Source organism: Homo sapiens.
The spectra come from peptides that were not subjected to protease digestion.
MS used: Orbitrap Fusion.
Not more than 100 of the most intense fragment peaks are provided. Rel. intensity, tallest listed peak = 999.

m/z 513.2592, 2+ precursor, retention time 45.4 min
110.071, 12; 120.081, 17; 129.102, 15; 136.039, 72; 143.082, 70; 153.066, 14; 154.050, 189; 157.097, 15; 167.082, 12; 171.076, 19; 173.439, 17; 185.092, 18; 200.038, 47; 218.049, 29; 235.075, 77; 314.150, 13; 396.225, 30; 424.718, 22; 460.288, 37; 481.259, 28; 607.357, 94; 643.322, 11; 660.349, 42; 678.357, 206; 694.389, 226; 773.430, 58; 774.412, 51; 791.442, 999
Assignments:
120.081,imm F
157.097,int(PS-CO)
167.082,int(PS-H2O)
171.076,b2-CH4SO
185.092,int(PS)
235.075,b2
396.225,y7²⁺
460.288,y4
481.259,p-CH4SO²⁺
607.357,y5
660.349,int(PSFTAR)
694.389,y6
773.430,y7-H2O
774.412,y7-NH3
791.442,y7
Peptide candidates:
1. SM(ox)PSFTARL	0.99
Mods: oxidation on M2 | Monoisotopic mass: 1024.5012 Da | Explained intensity: 71% | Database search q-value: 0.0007 | Protein: RING finger protein 37 (UBOX5, O94941) | Location: 441-449 | Taxon: Homo sapiens | Neutral mass: 1024.504 Da | Residues whose order the peaks leave open: S1-M2, T6-L9